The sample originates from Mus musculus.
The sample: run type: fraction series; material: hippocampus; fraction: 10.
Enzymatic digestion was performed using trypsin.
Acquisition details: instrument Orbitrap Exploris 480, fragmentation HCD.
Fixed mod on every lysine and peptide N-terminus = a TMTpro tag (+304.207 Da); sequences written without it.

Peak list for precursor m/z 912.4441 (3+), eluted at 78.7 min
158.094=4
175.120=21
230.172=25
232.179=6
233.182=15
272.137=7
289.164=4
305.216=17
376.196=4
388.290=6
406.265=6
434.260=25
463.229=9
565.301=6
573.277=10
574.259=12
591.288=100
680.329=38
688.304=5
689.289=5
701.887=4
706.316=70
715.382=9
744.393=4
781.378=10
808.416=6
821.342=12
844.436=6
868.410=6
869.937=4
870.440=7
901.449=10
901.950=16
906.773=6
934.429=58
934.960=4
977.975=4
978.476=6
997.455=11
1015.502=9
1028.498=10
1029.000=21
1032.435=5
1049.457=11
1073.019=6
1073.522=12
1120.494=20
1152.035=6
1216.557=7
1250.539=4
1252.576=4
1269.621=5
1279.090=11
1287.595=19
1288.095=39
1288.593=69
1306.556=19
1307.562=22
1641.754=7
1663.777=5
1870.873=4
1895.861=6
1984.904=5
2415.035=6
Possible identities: {"EMDTSEKGEADLDDQSSNR": "99%"}
Mods: only the fixed ones
Mass error: +9.3 ppm
Explained intensity: 71%
Cleavages seen: 17 of 18
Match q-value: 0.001
Source protein: Protein phosphatase 1 regulatory subunit 12B (Ppp1r12b, Q8BG95)
Protein's organism: Mus musculus
Precursor neutral mass: 2734.310 Da
Assignments:
158.094=4 [y1-NH3]
175.120=21 [y1]
230.172=25 [?]
232.179=6 [?]
233.182=15 [?]
272.137=7 [y2-NH3]
289.164=4 [y2]
305.216=17 [cleaved tag]
376.196=4 [y3]
388.290=6 [?]
406.265=6 [a1]
434.260=25 [b1]
463.229=9 [y4]
565.301=6 [b2]
573.277=10 [y5-H2O]
574.259=12 [y5-NH3]
591.288=100 [y5]
680.329=38 [b3]
688.304=5 [y6-H2O]
689.289=5 [y6-NH3]
701.887=4 [?]
706.316=70 [y6]
715.382=9 [b7++]
744.393=4 [?]
781.378=10 [b4]
808.416=6 [b9++]
821.342=12 [y7]
844.436=6 [?]
868.410=6 [b5]
869.937=4 [y13++]
870.440=7 [y13++ 13C]
901.449=10 [b11++]
901.950=16 [b11++ 13C]
906.773=6 [precursor-NH3+++]
934.429=58 [y8]
934.960=4 [?]
977.975=4 [y15++]
978.476=6 [y15++ 13C]
997.455=11 [b6]
1015.502=9 [b13++]
1028.498=10 [y16++]
1029.000=21 [y16++ 13C]
1032.435=5 [y9-NH3]
1049.457=11 [y9]
1073.019=6 [b14++]
1073.522=12 [b14++ 13C]
1120.494=20 [y10]
1152.035=6 [?]
1216.557=7 [?]
1250.539=4 [?]
1252.576=4 [?]
1269.621=5 [?]
1279.090=11 [?]
1287.595=19 [?]
1288.095=39 [?]
1288.593=69 [?]
1306.556=19 [y12]
1307.562=22 [y12 13C]
1641.754=7 [?]
1663.777=5 [?]
1870.873=4 [?]
1895.861=6 [?]
1984.904=5 [?]
2415.035=6 [?]